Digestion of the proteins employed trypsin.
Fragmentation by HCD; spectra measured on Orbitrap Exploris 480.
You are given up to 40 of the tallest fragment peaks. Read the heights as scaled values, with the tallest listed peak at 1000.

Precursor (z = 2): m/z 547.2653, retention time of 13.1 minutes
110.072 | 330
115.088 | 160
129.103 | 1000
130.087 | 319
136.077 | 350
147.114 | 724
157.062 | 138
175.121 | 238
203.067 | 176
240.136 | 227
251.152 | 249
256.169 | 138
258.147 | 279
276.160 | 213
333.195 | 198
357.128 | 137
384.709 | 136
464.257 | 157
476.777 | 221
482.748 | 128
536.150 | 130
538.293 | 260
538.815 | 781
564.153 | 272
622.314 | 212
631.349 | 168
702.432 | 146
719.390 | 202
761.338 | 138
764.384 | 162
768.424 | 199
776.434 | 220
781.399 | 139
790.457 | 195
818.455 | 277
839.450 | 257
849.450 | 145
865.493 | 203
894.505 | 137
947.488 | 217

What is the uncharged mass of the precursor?
It is 1092.516 Da, since (m/z − 1.00728) × 2 gives that value.

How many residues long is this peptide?
Its length is 9 residues.

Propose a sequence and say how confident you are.
SDDSVKEWK (confidence 98%)

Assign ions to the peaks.
129.103 (y1-H2O+), 130.087 (y1-NH3+), 147.114 (y1+), 203.067 (b2+), 333.195 (y2+), 761.338 (b7+), 776.434 (y6+)

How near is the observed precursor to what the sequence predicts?
Theoretical m/z = 547.2617, thus error = +6.7 ppm.

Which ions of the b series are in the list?
b2 and b7.

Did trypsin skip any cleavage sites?
The count is 1, after K6.

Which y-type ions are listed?
y1, y2 and y6.